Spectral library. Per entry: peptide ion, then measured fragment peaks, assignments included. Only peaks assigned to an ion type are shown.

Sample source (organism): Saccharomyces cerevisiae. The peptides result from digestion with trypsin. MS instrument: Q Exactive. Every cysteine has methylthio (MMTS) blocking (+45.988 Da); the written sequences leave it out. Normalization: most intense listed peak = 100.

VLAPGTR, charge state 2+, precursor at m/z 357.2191
70.066	14	imm P
72.081	54	imm V
74.061	14	imm T
86.097	100	imm L/I
112.087	3	imm R-NH3
157.133	4	internal-LA-CO
175.119	18	y1
185.129	3	internal-LA
185.165	58	a2
213.159	42	b2
215.624	16	y4++
226.118	3	internal-APG
284.197	3	b3
333.188	5	y3
413.215	4	y4-NH3
430.240	38	y4
483.267	3	y5-H2O
484.253	3	y5-NH3
501.277	52	y5
614.362	10	y6
ID confidence: 0.99

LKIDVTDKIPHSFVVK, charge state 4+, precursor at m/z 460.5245
129.102	100	y1-H2O
130.086	20	y1-NH3
147.112	24	y1
173.128	22	y3++
242.185	8	b2
246.182	7	y2
334.176	6	internal-SFV
345.248	3	y3
357.213	5	internal-KID
407.234	7	y7++
458.261	5	internal-TDKI
470.298	6	b4
492.317	4	y4
568.290	7	internal-PHSFV
579.350	9	y5
667.357	5	internal-PHSFVV
716.408	5	y6
742.911	4	y13++
785.441	4	b7
795.448	5	y7-H2O
813.460	37	y7
913.531	3	b8
926.549	6	y8
ID confidence: 0.99

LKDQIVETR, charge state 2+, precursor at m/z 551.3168
84.045	4	imm E-H2O
84.081	24	imm K-NH3
86.097	42	imm L/I
101.108	3	imm K
112.087	4	imm R-NH3
158.092	3	y1-NH3
175.119	20	y1
225.159	3	b2-NH3
242.185	15	b2
244.093	6	internal-DQ
244.129	5	y4-NH3++
259.140	2	y2-NH3
276.166	30	y2
339.203	2	b3-H2O
357.174	5	internal-DQI
357.214	8	b3
372.186	1	internal-KDQ
405.209	7	y3
468.242	4	b4-NH3
485.272	3	b4
494.773	22	y8++
504.277	24	y4
617.361	19	y5
727.412	1	y6-H2O
728.393	8	y6-NH3
745.418	30	y6
843.418	4	y7-NH3
860.444	100	y7
988.532	4	y8
ID confidence: 0.99

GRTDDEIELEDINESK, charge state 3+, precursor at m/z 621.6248
129.102	38	y1-H2O
147.113	8	y1
215.139	32	internal-EI-CO
217.081	5	internal-TD
234.145	9	y2
243.134	21	internal-EI
244.093	8	internal-NE
363.190	6	y3
430.207	6	b4
460.203	9	y4-NH3
477.229	36	y4
545.230	39	b5
590.311	23	y5
646.274	6	a6
674.273	100	b6
705.339	52	y6
759.361	13	a7
787.353	54	b7
816.382	7	y7-H2O
834.378	48	y7
888.403	6	a8
916.399	84	b8
947.468	37	y8
1029.477	6	b9
1058.489	8	y9-H2O
1076.505	18	y9
ID confidence: 0.99

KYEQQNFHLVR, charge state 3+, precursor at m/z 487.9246
101.071	13	imm Q
102.054	4	imm E
110.071	100	imm H
120.080	34	imm F
136.075	40	imm Y
158.091	5	y1-NH3
175.118	55	y1
262.667	9	y4++
274.157	4	b2-H2O
274.185	21	y2
387.268	40	y3
482.246	5	parent-NH3+++
512.766	11	y8-NH3++
524.328	43	y4
667.333	4	y10++
671.397	17	y5
785.435	18	y6
896.468	5	y7-NH3
913.490	14	y7
1041.548	8	y8
ID confidence: 0.99